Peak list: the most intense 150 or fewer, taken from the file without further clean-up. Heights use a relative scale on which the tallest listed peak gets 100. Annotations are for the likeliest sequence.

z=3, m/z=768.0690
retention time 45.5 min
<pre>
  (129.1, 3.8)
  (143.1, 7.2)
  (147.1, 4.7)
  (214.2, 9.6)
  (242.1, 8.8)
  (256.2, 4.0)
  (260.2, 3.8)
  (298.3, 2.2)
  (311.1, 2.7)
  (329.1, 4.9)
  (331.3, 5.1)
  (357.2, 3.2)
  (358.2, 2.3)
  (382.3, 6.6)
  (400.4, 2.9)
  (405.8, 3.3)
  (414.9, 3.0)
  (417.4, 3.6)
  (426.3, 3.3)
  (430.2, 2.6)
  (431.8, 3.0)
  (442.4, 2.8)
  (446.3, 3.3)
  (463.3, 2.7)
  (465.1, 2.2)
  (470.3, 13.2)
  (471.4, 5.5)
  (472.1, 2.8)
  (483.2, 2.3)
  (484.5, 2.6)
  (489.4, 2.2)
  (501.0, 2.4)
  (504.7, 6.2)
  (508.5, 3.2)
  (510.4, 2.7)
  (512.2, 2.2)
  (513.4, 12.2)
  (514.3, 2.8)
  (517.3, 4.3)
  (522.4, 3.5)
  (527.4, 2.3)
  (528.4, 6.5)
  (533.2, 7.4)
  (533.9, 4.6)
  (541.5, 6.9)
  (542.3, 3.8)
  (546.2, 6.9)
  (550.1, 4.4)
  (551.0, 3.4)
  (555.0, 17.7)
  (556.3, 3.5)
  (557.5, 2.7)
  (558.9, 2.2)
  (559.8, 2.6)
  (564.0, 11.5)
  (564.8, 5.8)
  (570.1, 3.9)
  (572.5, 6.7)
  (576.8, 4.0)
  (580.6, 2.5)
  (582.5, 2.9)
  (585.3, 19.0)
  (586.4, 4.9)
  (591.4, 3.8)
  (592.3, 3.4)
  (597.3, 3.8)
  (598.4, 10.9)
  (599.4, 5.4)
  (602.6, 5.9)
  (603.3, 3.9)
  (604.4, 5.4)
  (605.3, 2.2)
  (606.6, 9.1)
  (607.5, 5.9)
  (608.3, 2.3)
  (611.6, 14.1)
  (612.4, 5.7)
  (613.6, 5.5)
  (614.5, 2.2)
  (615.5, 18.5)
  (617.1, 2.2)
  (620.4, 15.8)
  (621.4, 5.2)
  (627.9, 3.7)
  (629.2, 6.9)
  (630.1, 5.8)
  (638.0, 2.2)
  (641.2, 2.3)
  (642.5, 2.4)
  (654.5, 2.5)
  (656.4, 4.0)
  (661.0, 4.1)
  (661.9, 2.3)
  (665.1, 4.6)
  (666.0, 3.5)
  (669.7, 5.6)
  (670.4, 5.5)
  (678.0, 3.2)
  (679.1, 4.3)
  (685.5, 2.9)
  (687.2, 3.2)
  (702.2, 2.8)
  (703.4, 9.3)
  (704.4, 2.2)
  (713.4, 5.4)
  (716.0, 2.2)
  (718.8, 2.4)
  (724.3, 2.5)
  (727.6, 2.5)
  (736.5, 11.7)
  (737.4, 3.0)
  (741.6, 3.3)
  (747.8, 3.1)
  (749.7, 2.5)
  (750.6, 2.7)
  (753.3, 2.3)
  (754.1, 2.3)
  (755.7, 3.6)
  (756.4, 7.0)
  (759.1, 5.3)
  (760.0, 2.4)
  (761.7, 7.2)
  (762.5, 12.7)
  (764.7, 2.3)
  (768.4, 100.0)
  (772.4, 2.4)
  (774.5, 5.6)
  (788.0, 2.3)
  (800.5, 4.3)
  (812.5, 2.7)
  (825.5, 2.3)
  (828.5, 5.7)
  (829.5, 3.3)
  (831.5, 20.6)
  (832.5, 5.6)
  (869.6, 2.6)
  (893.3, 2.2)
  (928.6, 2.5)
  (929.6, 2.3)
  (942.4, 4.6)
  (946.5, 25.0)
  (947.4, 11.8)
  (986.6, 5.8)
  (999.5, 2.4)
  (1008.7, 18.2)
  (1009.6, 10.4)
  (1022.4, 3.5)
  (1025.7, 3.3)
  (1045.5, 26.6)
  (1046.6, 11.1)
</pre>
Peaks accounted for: 1045.5 y11+; 946.5 y10+; 831.5 y9+; 585.3 b5+; 470.3 b4+; 947.4 y10+ iso1; 736.5 b13++; 1046.6 y11+ iso1; 703.4 y7+; 242.1 y2-H2O+; 986.6 b19++; 828.5 b7+; 832.5 y9+ iso1; 774.5 y8+; 471.4 b4+ iso1; 713.4 b6+; 331.3 y3+; 586.4 b5+ iso1; 147.1 y1+; 517.3 y5+; 679.1 b12++; 256.2 b2+; 260.2 y2+; 829.5 b7+ iso1; 446.3 y4+; 357.2 b3+; 704.4 y7+ iso1
Best match: RVTIDKDNTTIVDGAGEADAIK 0.99
Formula: C96H164N28O37; Theoretical neutral mass: 2301.1812 Da; Intensity explained: 26%; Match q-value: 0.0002; Measured neutral mass: 2301.185 Da

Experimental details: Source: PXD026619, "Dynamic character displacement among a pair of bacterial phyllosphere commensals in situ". Species listed for the study: Rhizobium sp. Leaf68 and Sphingomonas sp. Leaf257. Protein cleavage by trypsin. These are HCD spectra acquired on Orbitrap Fusion. MS2 resolution: low (0.5 m/z tolerance).